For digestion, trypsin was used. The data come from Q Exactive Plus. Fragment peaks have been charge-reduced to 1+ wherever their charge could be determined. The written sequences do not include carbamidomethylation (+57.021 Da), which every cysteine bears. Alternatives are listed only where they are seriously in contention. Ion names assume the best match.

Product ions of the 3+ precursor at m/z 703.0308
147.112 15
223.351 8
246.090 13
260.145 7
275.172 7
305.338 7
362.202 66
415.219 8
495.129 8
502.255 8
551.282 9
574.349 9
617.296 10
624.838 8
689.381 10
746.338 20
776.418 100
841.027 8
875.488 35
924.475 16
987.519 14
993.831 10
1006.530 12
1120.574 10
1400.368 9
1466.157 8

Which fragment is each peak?
147.112: y1, 246.090: internal NM, 260.145: b2, 275.172: y2, 362.202: y3, 415.219: internal VSDI, 551.282: b9 2+, 574.349: y5, 617.296: b5, 624.838: y11 2+, 689.381: y6, 746.338: b6, 776.418: y7, 875.488: y8, 924.475: y16 2+, 987.519: b8, 1006.530: y9, 1120.574: y10

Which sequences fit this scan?
  KMLEDELKNMVSDIVSQK | 99%